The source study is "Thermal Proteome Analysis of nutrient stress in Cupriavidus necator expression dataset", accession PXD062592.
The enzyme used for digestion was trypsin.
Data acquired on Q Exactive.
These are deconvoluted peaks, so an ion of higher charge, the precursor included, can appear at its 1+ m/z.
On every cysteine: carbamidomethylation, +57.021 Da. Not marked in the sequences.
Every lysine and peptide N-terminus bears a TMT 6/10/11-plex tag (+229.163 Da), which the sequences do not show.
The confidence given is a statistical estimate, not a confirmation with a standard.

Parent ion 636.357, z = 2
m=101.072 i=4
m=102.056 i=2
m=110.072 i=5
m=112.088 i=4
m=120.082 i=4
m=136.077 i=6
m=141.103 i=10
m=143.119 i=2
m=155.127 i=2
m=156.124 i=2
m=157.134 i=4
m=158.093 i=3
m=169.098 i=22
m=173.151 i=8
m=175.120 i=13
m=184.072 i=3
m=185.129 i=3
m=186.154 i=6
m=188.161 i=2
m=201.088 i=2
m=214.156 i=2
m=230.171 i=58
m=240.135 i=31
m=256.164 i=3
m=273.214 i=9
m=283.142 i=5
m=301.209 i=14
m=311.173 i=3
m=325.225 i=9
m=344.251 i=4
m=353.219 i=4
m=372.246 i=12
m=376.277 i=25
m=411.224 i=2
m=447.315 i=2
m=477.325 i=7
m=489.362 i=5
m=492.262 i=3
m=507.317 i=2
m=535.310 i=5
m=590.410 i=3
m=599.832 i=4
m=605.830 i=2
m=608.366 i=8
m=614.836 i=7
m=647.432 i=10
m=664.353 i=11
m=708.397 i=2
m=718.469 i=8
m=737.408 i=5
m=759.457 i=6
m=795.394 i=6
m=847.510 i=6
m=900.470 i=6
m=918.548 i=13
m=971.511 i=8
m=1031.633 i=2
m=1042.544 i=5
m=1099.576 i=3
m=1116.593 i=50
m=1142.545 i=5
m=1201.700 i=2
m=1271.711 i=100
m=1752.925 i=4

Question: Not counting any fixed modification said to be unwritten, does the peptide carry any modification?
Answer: None.

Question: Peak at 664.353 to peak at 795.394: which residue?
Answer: The observed gap, 131.041, agrees with the residue mass of methionine (M), 131.040.

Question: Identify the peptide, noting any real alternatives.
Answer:
1. AAYEMTK: 99%

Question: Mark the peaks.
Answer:
y1+ 376.277
y2+ 477.325
y3+ 608.366
y4+ 737.408
y5+ 900.470
y6+ 971.511
b1+ 301.209
b2+ 372.246
b3+ 535.310
b4+ 664.353
b5+ 795.394
a1+ 273.214
a2+ 344.251
a3+ 507.317
precursor+ 1271.711
E immonium 102.056
Y immonium 136.077
tag ion 230.171

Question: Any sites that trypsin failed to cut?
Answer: No missed cleavages.

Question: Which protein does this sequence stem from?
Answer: sn-glycerol-3-phosphate-binding periplasmic protein UgpB (ugpB, Q0K995), residues 353 to 359.

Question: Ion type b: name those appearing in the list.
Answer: b1, b2, b3, b4 and b5.